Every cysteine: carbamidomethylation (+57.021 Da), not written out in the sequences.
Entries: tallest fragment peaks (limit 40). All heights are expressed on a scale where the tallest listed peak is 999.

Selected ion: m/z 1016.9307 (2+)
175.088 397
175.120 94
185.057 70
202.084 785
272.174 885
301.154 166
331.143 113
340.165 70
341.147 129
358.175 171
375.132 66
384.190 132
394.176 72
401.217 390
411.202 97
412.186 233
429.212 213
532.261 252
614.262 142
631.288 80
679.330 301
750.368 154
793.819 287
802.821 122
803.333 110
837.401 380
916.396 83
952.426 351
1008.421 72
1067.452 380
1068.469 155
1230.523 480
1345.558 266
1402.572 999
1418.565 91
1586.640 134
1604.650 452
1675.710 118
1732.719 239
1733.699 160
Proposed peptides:
1. SNVGAW[+15.9949]GDYDDSAFMEPR (confidence 0.99)
Modifications: oxidation on W6 | Formula: C87H121N23O32S | Calculated monoisotopic mass: 2031.8269 Da | Mass error: +9.8 ppm | Backbone bonds with an ion: 16 of 17 | Species: Homo sapiens
Labelled peaks: 175.120 (y1), 185.057 (b2-NH3), 202.084 (b2), 272.174 (y2), 301.154 (b3), 331.143 (int(GAW[+15.9949])), 340.165 (b4-H2O), 341.147 (b4-NH3), 358.175 (b4), 375.132 (int(W[+15.9949]GD)), 384.190 (y3-NH3), 401.217 (y3), 411.202 (b5-H2O), 412.186 (b5-NH3), 429.212 (b5), 532.261 (y4), 614.262 (b6-NH3), 631.288 (b6), 679.330 (y5), 750.368 (y6), 793.819 (y13-H2O^2), 802.821 (y13^2), 803.333 (b8), 837.401 (y7), 916.396 (y16^2), 952.426 (y8), 1008.421 (prec-NH3^2), 1067.452 (y9), 1230.523 (y10), 1345.558 (y11), 1402.572 (y12), 1586.640 (y13-H2O), 1604.650 (y13), 1732.719 (y15)

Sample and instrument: The origin of the sample is Homo sapiens. Digestion: trypsin. The technique used to fragment the peptides was HCD.